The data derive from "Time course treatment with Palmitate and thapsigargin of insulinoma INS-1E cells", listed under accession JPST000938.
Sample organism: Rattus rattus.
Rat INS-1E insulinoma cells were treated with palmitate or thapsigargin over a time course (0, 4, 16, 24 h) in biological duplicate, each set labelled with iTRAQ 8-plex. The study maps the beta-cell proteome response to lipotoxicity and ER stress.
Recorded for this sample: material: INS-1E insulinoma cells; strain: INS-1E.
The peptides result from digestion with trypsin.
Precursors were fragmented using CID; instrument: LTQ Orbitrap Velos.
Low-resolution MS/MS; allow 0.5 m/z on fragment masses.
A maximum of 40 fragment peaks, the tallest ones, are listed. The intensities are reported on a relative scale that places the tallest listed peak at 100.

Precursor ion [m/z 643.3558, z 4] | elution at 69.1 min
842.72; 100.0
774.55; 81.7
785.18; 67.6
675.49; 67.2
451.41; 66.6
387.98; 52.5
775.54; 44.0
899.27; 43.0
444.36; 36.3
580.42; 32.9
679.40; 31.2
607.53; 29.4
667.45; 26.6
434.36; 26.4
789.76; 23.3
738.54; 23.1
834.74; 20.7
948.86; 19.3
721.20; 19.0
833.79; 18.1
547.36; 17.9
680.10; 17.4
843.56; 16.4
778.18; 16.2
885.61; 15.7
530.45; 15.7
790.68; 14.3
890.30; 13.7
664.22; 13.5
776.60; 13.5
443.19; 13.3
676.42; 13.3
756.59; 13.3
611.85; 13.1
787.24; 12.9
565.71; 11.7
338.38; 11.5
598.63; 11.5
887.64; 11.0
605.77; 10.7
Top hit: [iTRAQ8plex]-ELQVLDGANIQSIM[Oxidation]ASEK[iTRAQ8plex]
Probability correct: 99%
PTMs: an iTRAQ 8-plex tag on the N-terminus, oxidation on M14 and an iTRAQ 8-plex tag on K18
Monoisotopic mass: 2569.3883 Da
Mass error: +2.3 ppm
Explained intensity: 82%
Bond coverage: 15 of 17
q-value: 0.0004
Peak annotations: [(842.72, "y13^2+"), (774.55, "b4"), (785.18, "y12^2+"), (675.49, "b3"), (451.41, "y1"), (387.98, "b4^2+"), (775.54, "b4 isotope"), (899.27, "y14^2+"), (444.36, "b5^2+"), (580.42, "y2"), (679.40, "b10^2+"), (607.53, "y8^2+"), (667.45, "y3"), (434.36, "b1"), (738.54, "y4"), (834.74, "b13-18^2+"), (948.86, "y15^2+"), (721.20, "y10^2+"), (547.36, "b2"), (778.18, "b12-18^2+"), (885.61, "y5"), (664.22, "y9^2+"), (676.42, "b3 isotope"), (756.59, "y11^2+ or b4-18"), (787.24, "b12^2+"), (887.64, "b5")]